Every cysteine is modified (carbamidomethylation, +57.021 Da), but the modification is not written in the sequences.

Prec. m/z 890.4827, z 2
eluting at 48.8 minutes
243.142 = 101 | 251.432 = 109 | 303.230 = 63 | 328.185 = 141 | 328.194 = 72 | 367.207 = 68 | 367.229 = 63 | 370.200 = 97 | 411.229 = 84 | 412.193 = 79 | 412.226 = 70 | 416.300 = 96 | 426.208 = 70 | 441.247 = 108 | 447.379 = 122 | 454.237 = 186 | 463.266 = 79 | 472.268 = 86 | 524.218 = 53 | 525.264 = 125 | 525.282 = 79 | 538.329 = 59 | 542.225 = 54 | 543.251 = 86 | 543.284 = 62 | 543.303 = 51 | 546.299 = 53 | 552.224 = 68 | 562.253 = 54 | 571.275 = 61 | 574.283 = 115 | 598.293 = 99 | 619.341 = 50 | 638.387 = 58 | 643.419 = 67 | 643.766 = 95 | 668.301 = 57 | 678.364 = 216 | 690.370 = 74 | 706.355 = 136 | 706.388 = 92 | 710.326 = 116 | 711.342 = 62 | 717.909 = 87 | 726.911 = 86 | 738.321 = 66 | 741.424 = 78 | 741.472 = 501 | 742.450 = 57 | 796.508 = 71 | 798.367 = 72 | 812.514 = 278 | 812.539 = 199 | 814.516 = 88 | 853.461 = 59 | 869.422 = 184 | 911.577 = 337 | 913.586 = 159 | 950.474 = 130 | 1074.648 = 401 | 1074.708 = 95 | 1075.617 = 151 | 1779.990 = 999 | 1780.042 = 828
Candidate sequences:
1) DLVGSAYYVAPEVLKR (confidence 0.80)
2) DIVGSAYYVAPEVLKR (confidence 0.10)
The I/L forms fit the peaks equally well.
Precursor neutral mass: 1778.951 Da
Peak assignments, taking the likeliest candidate:
mz,ion
416.300,y3
741.472,y6
812.514,y7
911.577,y8
1074.648,y9
619.341,y10^2
726.911,y13^2
328.185,b3
543.284,b6
706.355,b7
869.422,b8
717.909,y13-18^2
367.207,b4-18
454.237,b5-18
525.264,b6-18
950.474,b9-18
1779.990,parent
426.208,int. YYV

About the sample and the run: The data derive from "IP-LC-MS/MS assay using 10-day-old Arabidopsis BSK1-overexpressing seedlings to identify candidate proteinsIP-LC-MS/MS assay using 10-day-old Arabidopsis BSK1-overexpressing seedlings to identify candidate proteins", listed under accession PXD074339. The sample was taken from Arabidopsis thaliana. The study seeks proteins that interact with the kinase BSK1 in Arabidopsis. Experimental condition: material: seedlings; time: 10 days; extract: anti-GFP immunoprecipitation. Enzyme: trypsin. Instrument: timsTOF Pro; fragmentation: CID.